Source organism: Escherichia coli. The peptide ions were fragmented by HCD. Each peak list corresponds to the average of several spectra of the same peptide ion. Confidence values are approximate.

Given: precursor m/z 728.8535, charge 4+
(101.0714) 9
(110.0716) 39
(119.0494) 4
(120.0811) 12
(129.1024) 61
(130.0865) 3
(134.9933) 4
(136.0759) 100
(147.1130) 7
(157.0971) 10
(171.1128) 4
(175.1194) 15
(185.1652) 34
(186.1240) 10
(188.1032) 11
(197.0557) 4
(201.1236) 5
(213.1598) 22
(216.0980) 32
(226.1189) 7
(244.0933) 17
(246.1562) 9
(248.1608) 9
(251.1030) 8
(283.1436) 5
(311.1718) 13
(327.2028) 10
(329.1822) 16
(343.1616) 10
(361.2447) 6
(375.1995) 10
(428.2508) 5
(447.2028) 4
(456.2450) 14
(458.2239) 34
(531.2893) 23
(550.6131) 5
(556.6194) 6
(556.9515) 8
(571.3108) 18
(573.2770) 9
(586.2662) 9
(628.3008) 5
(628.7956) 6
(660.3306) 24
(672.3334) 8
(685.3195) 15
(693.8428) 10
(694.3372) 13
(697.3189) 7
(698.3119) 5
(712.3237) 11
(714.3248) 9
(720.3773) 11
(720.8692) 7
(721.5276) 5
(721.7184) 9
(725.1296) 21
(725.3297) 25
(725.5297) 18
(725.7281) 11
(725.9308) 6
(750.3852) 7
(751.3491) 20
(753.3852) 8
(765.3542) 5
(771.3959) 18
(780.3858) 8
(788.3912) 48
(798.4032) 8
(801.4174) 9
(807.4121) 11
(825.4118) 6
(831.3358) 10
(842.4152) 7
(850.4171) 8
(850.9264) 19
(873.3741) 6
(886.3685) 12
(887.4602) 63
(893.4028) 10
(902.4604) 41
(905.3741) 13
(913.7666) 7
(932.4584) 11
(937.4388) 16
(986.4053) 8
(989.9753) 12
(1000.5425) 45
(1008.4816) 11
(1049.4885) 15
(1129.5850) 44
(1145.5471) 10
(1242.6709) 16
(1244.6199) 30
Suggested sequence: GVQDKGSVYDYSNLIQHASVGNNQYR (99%)
Modified residues: none
Chemical formula: C125H190N38O43
Calculated mass: 2911.3849 Da
Bond coverage: 15 of 25
Stretches of unproven order: G1-V2, Q3-S7, I15-Q16, G21-Y25
Identified fragments:
136.0759  imm(Y)
129.1024  a2
110.0716  imm(H)
751.3491  y6
850.9264  y15++
771.3959  b8
937.4388  y8
175.1194  y1
1049.4885  b10
694.3372  y12++ isotope
989.9753  y17++
1008.4816  y9
807.4121  y14++
932.4584  y16++
157.0971  b2
343.1616  int. VQD
1145.5471  y10
693.8428  y12++
573.2770  y10++
101.0714  imm(Q)
753.3852  b8-H2O
672.3334  b7
798.4032  y14-H2O++
850.4171  y7
750.3852  y13++
842.4152  y15-NH3++
628.7956  y11-NH3++
698.3119  b13-H2O++
628.3008  y11-H2O++
428.2508  int. SNLI